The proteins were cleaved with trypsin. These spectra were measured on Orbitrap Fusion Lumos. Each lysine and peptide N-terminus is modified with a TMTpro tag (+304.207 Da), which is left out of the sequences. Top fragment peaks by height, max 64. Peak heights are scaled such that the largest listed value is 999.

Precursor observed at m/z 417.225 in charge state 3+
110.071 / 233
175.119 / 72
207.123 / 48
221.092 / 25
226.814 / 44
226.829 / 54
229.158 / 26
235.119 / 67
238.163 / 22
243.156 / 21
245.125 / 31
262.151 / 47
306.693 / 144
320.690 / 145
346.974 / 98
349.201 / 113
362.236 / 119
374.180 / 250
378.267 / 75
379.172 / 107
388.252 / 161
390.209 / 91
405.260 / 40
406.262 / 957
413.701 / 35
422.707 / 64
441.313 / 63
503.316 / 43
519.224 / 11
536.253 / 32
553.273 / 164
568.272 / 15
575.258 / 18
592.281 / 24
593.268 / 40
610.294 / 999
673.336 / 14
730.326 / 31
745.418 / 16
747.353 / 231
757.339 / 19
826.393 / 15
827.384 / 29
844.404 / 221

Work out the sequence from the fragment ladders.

Precursor at m/z 417.225 and 3+, hence neutral mass 1248.653 Da.

Starting from water plus a proton (19.018), the y series reads from the C-terminus:
y1 175.119: +156.101 = R
y2 262.151: +87.032 = S
y3 390.209: +128.058 = Q
y4 553.273: +163.064 = Y
y5 610.294: +57.021 = G
y6 747.353: +137.059 = H
y7 844.404: +97.051 = P
Going from the last y ion to the whole peptide (MH+): 405.26 = T with the terminal +304.21

Reading from the N-terminal end, the b series starts at a proton (1.007):
b1 406.262: +405.255 = T with the terminal +304.21
b2 503.316: +97.054 = P

The sequence assigned to this spectrum is TPHGYQSR, and its computed mass is 1248.654 Da.

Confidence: 0.99
Peak assignments: 110.07 [imm. H], 175.12 [y1], 207.12 [internal PH-CO], 221.09 [internal GY], 235.12 [internal PH], 245.13 [y2-NH3], 262.15 [y2], 320.69 [b3++], 349.20 [b4++], 374.18 [y6++], 378.27 [a1], 390.21 [y3], 406.26 [b1], 413.70 [y7-H2O++], 422.71 [y7++], 503.32 [b2], 553.27 [y4], 592.28 [y5-H2O], 593.27 [y5-NH3], 610.29 [y5], 730.33 [y6-NH3], 747.35 [y6], 826.39 [y7-H2O], 827.38 [y7-NH3], 844.40 [y7]